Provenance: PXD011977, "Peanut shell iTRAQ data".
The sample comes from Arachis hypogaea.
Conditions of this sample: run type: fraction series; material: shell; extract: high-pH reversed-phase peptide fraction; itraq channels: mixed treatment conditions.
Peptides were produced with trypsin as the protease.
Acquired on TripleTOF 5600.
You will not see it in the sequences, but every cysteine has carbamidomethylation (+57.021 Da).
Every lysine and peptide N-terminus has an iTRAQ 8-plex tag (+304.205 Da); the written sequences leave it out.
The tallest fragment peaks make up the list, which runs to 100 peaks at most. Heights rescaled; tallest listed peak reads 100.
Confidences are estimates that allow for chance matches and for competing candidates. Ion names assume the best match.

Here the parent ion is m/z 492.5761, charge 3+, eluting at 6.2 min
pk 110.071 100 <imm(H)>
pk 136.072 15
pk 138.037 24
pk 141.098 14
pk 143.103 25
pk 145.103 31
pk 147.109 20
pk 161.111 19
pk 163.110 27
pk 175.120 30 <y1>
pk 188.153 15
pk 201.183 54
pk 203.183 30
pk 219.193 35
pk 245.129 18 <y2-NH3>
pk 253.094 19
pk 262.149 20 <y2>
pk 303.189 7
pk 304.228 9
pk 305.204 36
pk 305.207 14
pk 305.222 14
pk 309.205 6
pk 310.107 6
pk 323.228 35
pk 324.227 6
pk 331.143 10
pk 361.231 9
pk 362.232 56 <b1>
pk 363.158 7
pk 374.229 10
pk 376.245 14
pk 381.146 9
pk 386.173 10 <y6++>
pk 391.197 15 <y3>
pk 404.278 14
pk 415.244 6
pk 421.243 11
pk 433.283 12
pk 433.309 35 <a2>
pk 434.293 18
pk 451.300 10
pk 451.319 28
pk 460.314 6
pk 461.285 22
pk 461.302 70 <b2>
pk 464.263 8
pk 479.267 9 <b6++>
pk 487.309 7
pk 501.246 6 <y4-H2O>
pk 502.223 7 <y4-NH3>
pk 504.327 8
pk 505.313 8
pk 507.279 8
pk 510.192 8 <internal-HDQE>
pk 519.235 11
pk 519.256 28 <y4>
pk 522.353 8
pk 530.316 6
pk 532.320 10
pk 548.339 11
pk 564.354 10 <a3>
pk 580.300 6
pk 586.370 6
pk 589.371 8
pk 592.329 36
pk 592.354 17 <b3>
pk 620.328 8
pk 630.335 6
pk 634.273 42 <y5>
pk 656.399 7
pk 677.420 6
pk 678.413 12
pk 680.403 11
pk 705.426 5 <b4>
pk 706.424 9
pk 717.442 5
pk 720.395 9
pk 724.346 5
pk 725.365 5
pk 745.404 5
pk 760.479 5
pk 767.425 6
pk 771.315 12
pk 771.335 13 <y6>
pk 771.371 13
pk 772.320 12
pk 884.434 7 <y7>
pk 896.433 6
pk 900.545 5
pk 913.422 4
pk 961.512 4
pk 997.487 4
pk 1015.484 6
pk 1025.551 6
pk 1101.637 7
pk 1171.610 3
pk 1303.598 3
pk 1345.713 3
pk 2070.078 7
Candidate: GVMIHDQESR
Estimated probability: 99%
Modifications: only the fixed ones | Formula: C54[13C]7H102N19[15N]O20S | Mass error: -29.8 ppm | Matched intensity: 34%